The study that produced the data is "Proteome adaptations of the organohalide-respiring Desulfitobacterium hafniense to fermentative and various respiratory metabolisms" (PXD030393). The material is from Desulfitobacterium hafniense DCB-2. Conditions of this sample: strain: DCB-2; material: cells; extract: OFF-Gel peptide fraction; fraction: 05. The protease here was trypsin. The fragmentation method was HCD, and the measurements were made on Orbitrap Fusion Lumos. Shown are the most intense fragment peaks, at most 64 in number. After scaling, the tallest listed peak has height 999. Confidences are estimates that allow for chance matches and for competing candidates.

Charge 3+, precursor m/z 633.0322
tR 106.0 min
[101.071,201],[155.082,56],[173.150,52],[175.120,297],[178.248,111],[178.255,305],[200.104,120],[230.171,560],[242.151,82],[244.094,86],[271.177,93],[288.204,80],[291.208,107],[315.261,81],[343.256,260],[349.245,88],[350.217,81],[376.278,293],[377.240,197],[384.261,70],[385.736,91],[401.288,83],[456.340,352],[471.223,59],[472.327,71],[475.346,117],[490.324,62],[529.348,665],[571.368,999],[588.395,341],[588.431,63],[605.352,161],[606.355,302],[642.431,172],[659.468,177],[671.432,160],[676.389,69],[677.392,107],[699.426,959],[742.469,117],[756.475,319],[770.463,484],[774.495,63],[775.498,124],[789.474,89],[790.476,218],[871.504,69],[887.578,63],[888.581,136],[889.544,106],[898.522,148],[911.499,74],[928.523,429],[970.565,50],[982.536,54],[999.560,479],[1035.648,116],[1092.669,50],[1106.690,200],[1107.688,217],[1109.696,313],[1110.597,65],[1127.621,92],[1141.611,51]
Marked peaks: 175.120 is y1 +R | 288.204 is y2 +L | 401.288 is y3 +L | 472.327 is y4 +A | 529.348 is y5 +G | 642.431 is y6 +I | 756.475 is y7 +N | 871.504 is y8 +D | 928.523 is y9 +G | 999.560 is y10 +A | 1127.621 is y11 +Q | 343.256 is b1 +(tmt)-L | 456.340 is b2 +L | 571.368 is b3 +D | 699.426 is b4 +Q | 770.463 is b5 +A | 898.522 is b6 +Q | 1141.611 is b9 +AGD | 271.177 is y2-NH3 | 384.261 is y3-NH3 | 911.499 is y9-NH3 | 982.536 is y10-NH3 | 1110.597 is y11-NH3 | 315.261 is a1 | 671.432 is a4 | 742.469 is a5 | 200.104 is int QA | 242.151 is int IGA | 244.094 is int DQ | 101.071 is imm(Q) | 230.171 is tag ion
Candidates:
1. (tmt)-LLDQAQAGDNIGALLR | 0.99
Mods: a TMT 6/10/11-plex tag on the N-terminus
Formula: C79[13C]4H142N23[15N]O26
Mass error: +6.1 ppm
Share of listed intensity explained: 63%
Bond coverage: 15 of 15
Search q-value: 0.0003
Species: Desulfitobacterium hafniense
Observed mass: 1896.075 Da
Stretches of unproven order: none